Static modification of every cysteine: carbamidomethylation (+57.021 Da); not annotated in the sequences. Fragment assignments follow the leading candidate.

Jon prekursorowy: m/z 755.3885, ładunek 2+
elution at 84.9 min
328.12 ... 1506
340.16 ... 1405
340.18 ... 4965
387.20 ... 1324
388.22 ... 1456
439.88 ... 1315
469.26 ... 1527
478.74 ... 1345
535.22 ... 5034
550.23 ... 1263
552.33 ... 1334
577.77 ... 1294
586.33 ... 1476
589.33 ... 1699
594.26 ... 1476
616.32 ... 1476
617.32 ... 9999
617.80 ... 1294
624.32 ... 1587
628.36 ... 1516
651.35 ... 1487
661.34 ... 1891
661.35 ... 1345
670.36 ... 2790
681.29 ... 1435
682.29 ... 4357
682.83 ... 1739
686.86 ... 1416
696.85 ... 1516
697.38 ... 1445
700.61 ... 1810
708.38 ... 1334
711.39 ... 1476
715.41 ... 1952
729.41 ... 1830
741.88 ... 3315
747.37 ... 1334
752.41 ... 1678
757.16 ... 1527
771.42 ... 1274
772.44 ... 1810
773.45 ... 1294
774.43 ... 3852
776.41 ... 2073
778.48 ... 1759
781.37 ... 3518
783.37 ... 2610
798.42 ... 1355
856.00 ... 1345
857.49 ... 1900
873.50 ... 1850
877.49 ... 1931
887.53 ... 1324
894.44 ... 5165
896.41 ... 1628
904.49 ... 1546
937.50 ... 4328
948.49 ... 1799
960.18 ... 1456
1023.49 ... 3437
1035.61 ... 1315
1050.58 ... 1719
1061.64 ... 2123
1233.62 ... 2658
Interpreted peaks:
y5	535.22
y6	682.29
y7	781.37
y8	894.44
y9	1023.49
y11	1233.62
y11^2	617.32
b6	729.41
b6-H2O	711.39
int PLEIV	552.33
Best hit: LYPLEIVFGMN(+0.98)GR
Confidence: 85%
Also possible: -
PTMs: deamidation on N11; Chemical formula: C70H108N16O19S; Theoretical neutral mass: 1508.7697 Da; Error: -4.8 ppm; Bond coverage: 6 of 12; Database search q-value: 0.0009; Protein: Exosome complex component RRP40 (EXOSC3, Q9NQT5); Protein positions: 224-236; Taxon: Homo sapiens; Precursor neutral mass: 1508.762 Da; Order taken from the database: L1-Y2, P3-L4, G9-R13

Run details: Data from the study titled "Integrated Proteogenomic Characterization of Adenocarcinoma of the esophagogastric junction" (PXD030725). In terms of species, the sample is from Homo sapiens. Recorded for this sample: material: esophagogastric junction tissue. Proteins were digested with trypsin. Instrument of acquisition: autoflex.